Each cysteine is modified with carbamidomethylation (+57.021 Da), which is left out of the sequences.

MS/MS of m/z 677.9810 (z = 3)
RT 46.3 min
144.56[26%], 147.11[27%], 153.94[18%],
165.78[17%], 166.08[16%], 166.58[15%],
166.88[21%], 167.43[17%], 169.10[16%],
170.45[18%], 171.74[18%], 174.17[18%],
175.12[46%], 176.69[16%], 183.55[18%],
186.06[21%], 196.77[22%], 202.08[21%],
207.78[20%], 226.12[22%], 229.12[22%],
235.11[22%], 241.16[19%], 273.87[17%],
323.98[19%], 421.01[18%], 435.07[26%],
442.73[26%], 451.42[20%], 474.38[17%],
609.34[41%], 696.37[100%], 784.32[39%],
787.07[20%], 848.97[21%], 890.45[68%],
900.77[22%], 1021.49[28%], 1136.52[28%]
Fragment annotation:
- y1, 175.12
- b2, 202.08
- y5, 609.34
- y6, 696.37
- b8, 784.32
- y8, 890.45
- y9, 1021.49
Likeliest peptide: NSSHGSVDINMGHSSFISR
Estimated probability: 90%
Chemical formula: C83H130N28O30S | Calculated mass: 2030.9228 Da | Share of listed intensity explained: 35% | Cleavages seen: 7 of 18 | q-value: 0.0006 | Taxon: Dicentrarchus labrax

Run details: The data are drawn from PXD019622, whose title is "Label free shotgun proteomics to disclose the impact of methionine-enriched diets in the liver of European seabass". The biological source of the sample is Dicentrarchus labrax. Sample conditions: material: liver; time: 85 days of feeding. Digestion of the proteins employed trypsin. The data come from Q Exactive.